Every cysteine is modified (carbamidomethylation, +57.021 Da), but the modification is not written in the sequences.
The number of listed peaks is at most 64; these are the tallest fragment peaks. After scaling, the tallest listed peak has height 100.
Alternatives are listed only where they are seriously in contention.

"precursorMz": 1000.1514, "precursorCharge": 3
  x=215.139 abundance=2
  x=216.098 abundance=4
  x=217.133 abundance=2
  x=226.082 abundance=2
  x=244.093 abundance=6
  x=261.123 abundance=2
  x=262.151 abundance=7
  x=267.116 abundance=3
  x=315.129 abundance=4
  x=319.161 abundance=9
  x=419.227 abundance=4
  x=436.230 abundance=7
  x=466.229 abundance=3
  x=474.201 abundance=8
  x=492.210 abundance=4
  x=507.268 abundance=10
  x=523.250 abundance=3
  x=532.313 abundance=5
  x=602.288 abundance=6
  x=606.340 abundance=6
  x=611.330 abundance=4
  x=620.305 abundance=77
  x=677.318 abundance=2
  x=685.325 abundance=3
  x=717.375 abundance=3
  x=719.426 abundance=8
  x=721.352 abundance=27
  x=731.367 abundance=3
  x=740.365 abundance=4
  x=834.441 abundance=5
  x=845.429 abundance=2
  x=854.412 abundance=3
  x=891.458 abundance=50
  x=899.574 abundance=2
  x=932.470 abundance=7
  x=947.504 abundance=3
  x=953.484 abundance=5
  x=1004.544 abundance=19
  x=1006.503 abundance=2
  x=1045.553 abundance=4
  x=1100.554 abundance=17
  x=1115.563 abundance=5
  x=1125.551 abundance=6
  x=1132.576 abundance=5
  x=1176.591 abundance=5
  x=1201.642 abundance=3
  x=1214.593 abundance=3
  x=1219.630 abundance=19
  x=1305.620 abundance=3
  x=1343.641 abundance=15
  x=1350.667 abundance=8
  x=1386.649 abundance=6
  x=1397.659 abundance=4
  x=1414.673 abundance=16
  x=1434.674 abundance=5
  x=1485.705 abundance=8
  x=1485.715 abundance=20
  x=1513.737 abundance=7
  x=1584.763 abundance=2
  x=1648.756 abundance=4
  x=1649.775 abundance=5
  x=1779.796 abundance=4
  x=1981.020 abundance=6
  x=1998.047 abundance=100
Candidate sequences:
1. GVFHGIENFVNEAAYMSQLGLTPGFGDK - 98%
PTMs: none
Theoretical neutral mass: 2997.4331 Da
Error: -0.2 ppm
From protein: Glutamate dehydrogenase 1, mitochondrial (glud1a, Q6NZ29)
Protein's organism: Danio rerio
Observed mass: 2997.432 Da
Order not shown by the fragments: G1-I6, F9-V10, S17-Q18, G26-K28
Marked peaks:
  x=215.139 abundance=2 assignment=int LT
  x=216.098 abundance=4 assignment=int SQ
  x=217.133 abundance=2 assignment=none
  x=226.082 abundance=2 assignment=int EN-H2O
  x=244.093 abundance=6 assignment=int EN
  x=261.123 abundance=2 assignment=none
  x=262.151 abundance=7 assignment=none
  x=267.116 abundance=3 assignment=none
  x=315.129 abundance=4 assignment=int NEA
  x=319.161 abundance=9 assignment=y3
  x=419.227 abundance=4 assignment=none
  x=436.230 abundance=7 assignment=none
  x=466.229 abundance=3 assignment=y4
  x=474.201 abundance=8 assignment=int PGFGD
  x=492.210 abundance=4 assignment=none
  x=507.268 abundance=10 assignment=none
  x=523.250 abundance=3 assignment=y5
  x=532.313 abundance=5 assignment=none
  x=602.288 abundance=6 assignment=y6-H2O
  x=606.340 abundance=6 assignment=none
  x=611.330 abundance=4 assignment=b6
  x=620.305 abundance=77 assignment=y6
  x=677.318 abundance=2 assignment=none
  x=685.325 abundance=3 assignment=none
  x=717.375 abundance=3 assignment=none
  x=719.426 abundance=8 assignment=none
  x=721.352 abundance=27 assignment=y7
  x=731.367 abundance=3 assignment=none
  x=740.365 abundance=4 assignment=b7
  x=834.441 abundance=5 assignment=y8
  x=845.429 abundance=2 assignment=none
  x=854.412 abundance=3 assignment=b8
  x=891.458 abundance=50 assignment=y9
  x=899.574 abundance=2 assignment=none
  x=932.470 abundance=7 assignment=none
  x=947.504 abundance=3 assignment=none
  x=953.484 abundance=5 assignment=none
  x=1004.544 abundance=19 assignment=y10
  x=1006.503 abundance=2 assignment=none
  x=1045.553 abundance=4 assignment=none
  x=1100.554 abundance=17 assignment=b10
  x=1115.563 abundance=5 assignment=y11-NH3
  x=1125.551 abundance=6 assignment=none
  x=1132.576 abundance=5 assignment=none
  x=1176.591 abundance=5 assignment=none
  x=1201.642 abundance=3 assignment=y12-H2O
  x=1214.593 abundance=3 assignment=b11
  x=1219.630 abundance=19 assignment=y12
  x=1305.620 abundance=3 assignment=none
  x=1343.641 abundance=15 assignment=b12
  x=1350.667 abundance=8 assignment=y13
  x=1386.649 abundance=6 assignment=none
  x=1397.659 abundance=4 assignment=b13-NH3
  x=1414.673 abundance=16 assignment=b13
  x=1434.674 abundance=5 assignment=none
  x=1485.705 abundance=8 assignment=none
  x=1485.715 abundance=20 assignment=b14
  x=1513.737 abundance=7 assignment=y14
  x=1584.763 abundance=2 assignment=y15
  x=1648.756 abundance=4 assignment=b15
  x=1649.775 abundance=5 assignment=none
  x=1779.796 abundance=4 assignment=b16
  x=1981.020 abundance=6 assignment=none
  x=1998.047 abundance=100 assignment=none

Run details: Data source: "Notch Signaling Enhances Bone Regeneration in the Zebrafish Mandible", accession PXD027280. Biological source: Danio rerio. Homogenized mandible tissue protein (200 µg) digested by FASP with LysC and trypsin, C18 desalted; nanoUPLC 180 min reversed-phase gradient on Q Exactive HF, positive ESI, Top15 data-dependent HCD. The sample: material: regenerating mandible tissue. Peptides were produced with trypsin as the protease. MS/MS acquired on Q Exactive HF. Processing: isotope clusters collapsed and converted to charge 1; other peaks left as measured.